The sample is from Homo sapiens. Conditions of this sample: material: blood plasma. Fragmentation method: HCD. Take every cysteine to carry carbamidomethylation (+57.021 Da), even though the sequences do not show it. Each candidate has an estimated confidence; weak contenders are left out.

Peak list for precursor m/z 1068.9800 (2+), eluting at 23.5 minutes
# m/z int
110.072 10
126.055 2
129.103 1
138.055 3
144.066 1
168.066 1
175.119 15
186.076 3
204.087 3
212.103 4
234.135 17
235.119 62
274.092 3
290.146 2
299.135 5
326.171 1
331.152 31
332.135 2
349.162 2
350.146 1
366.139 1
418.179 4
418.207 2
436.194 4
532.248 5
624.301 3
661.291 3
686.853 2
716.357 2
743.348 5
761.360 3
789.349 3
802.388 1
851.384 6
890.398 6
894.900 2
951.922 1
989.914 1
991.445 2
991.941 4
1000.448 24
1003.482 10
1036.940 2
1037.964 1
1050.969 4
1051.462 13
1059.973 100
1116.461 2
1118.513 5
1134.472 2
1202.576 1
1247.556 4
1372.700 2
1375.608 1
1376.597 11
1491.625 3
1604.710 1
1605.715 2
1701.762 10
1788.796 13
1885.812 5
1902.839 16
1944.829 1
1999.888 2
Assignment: HPNSPLDEEN[Deamidated]LTQENQDR
Assignment confidence: 0.99
Other contenders: n/a
Modifications: deamidation on N10
Monoisotopic mass: 2135.9356 Da
Explained intensity: 85%
Taxon: Homo sapiens
Assignments: 175.119 (y1 +R), 290.146 (y2 +D), 418.207 (y3 +Q), 532.248 (y4 +N), 661.291 (y5 +E), 789.349 (y6 +Q), 1003.482 (y8 +LT), 1118.513 (y9 +N[Deamidated]), 1376.597 (y11 +EE), 1491.625 (y12 +D), 1604.710 (y13 +L), 1701.762 (y14 +P), 851.384 (y14++), 1788.796 (y15 +S), 894.900 (y15++), 1902.839 (y16 +N), 951.922 (y16++), 1999.888 (y17 +P), 1000.448 (y17++), 235.119 (b2 +HP), 349.162 (b3 +N), 436.194 (b4 +S), 761.360 (b7 +PLD), 890.398 (b8 +E), 1134.472 (b10 +EN[Deamidated]), 1247.556 (b11 +L), 1605.715 (b14 +TQE), 1885.812 (y16-NH3), 991.445 (y17-H2O++), 991.941 (y17-NH3++), 331.152 (b3-H2O), 332.135 (b3-NH3), 418.179 (b4-H2O), 743.348 (b7-H2O), 1116.461 (b10-H2O), 1944.829 (b17-H2O), 1059.973 (precursor-H2O++), 212.103 (int. PN), 299.135 (int. PNS), 326.171 (int. PLD), 624.301 (int. PNSPLD), 110.072 (Imm-H)